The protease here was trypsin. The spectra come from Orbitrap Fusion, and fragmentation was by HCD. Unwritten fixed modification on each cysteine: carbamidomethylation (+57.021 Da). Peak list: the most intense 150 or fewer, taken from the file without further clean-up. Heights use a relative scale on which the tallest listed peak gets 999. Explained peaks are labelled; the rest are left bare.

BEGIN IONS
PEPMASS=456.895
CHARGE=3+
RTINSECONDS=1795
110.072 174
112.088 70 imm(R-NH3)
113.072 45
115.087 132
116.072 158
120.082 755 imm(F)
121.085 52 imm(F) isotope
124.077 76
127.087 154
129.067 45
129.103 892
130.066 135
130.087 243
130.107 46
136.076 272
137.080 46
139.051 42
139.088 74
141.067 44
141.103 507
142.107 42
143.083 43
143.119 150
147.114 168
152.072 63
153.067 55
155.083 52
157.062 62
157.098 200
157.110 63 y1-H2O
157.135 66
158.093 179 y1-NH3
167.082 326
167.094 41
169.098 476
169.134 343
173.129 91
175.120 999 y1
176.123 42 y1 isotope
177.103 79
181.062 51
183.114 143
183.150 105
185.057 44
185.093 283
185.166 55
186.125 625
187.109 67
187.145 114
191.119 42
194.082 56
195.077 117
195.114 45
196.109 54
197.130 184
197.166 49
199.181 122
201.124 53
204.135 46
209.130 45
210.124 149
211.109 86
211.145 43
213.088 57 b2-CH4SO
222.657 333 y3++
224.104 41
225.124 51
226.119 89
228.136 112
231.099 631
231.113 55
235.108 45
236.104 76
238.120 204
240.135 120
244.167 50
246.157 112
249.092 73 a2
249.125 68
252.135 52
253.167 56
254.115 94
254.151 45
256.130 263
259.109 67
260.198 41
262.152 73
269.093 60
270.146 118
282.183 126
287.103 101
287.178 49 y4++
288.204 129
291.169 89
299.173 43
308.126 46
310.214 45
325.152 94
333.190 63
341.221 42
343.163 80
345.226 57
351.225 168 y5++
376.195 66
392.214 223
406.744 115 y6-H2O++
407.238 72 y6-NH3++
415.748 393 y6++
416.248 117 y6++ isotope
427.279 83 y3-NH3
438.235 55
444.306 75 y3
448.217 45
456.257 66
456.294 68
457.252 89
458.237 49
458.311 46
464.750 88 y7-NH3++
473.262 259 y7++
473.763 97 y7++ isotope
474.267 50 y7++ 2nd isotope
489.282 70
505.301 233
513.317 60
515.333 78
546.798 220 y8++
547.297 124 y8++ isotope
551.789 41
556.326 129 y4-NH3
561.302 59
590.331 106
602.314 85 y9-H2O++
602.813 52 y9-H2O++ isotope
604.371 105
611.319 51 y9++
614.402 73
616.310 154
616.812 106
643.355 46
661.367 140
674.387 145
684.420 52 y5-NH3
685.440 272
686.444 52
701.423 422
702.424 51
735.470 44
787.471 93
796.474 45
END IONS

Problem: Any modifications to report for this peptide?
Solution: Yes. Modification(s): oxidation on M1.

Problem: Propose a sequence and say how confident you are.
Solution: M(+15.99)EFDEKELRR
Match confidence: very high
Likely co-fragmented peptide: VQAVVAVAR (2+, m/z 456.79): b2 228.136, y2 246.157, b3 299.173, y3 345.226, y5 515.333, y6 614.402, y7 685.440